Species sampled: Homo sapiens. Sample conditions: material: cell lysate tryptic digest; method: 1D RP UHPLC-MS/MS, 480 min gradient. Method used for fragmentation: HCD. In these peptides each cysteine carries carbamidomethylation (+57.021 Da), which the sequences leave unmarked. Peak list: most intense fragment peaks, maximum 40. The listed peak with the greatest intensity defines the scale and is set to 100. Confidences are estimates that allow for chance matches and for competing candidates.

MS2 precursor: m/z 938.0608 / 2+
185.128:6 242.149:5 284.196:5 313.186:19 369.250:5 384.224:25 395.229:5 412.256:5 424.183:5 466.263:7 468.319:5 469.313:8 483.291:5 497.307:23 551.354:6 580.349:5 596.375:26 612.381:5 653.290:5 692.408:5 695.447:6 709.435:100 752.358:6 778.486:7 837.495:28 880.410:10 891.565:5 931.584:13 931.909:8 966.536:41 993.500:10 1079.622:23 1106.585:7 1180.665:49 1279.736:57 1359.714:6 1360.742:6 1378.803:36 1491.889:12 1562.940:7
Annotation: b2 (185.128), int LQ (242.149), int ALV (284.196), b3 (313.186), b4 (384.224), int QALV (412.256), a5 (469.313), b5 (497.307), b6 (596.375), y5 (612.381), y6-NH3 (692.408), b7 (695.447), y6 (709.435), b8-H2O (778.486), y7 (837.495), b9-H2O (891.565), y8 (966.536), y9 (1079.622), y10 (1180.665), y11 (1279.736), y12 (1378.803), y13 (1491.889), y14 (1562.940)
Leading candidate: ALQALVVTLEQPPNLLR (0.99)
Modifications: none; Elemental formula: C85H147N23O24; Precursor error: +4.3 ppm; Intensity explained: 82%; Cleavages seen: 11 of 16; Source protein: Eukaryotic translation initiation factor 4 gamma 1 (EIF4G1, Q04637); Position in protein: 1527-1543; Protein's organism: Homo sapiens; Precursor neutral mass: 1874.107 Da